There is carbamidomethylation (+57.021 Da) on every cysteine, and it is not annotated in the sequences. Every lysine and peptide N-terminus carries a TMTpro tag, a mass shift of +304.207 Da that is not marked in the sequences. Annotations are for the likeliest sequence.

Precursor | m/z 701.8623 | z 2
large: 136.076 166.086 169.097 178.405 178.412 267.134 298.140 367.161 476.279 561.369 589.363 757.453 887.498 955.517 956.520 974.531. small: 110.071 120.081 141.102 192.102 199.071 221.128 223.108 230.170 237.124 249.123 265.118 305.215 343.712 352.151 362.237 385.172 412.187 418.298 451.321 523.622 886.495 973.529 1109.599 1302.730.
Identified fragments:
- 166.09: y1 +F
- 267.13: y2 +T
- 362.24: b1 +G
- 476.28: b2 +N
- 589.36: b3 +I
- 757.45: b5 +PA
- 886.50: b6 +E
- 973.53: b7 +S
- 249.12: y2-H2O
- 412.19: y3-H2O
- 955.52: b7-H2O
- 561.37: a3
- 141.10: internal-PA-CO
- 169.10: internal-PA
- 237.12: internal-YT-CO
- 265.12: internal-YT
- 298.14: internal-PAE
- 352.15: internal-SYT
- 385.17: internal-PAES
- 120.08: immonium F
- 136.08: immonium Y
- 305.22: cleaved tag
Possible sequences:
  GNIPAESYTF, probability 99%
PTMs: only the fixed ones
Molecular formula: C58[13C]7H96N12[15N]2O20
Calculated monoisotopic mass: 1401.7101 Da
Share of listed intensity explained: 69%
Cleavages seen: 8 of 9
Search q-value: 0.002
From protein: 26S proteasome non-ATPase regulatory subunit 8 (PSMD8, P48556)
Species: Homo sapiens
Precursor neutral mass: 1401.710 Da
Residues whose order the peaks leave open: P4-A5

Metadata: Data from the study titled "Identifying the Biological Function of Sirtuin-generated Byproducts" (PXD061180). The sample comes from Homo sapiens. The sample: strain: HCT116; material: cell lysate; extract: soluble fraction after 48-58 °C heat gradient; multiplexed treatments: water control, O-acetyl-ADP-ribose, ADP-ribose, nicotinamide, NAD, AMP (1 mM each). Enzyme: trypsin. Fragment spectra were generated by HCD and measured on Orbitrap Fusion Lumos.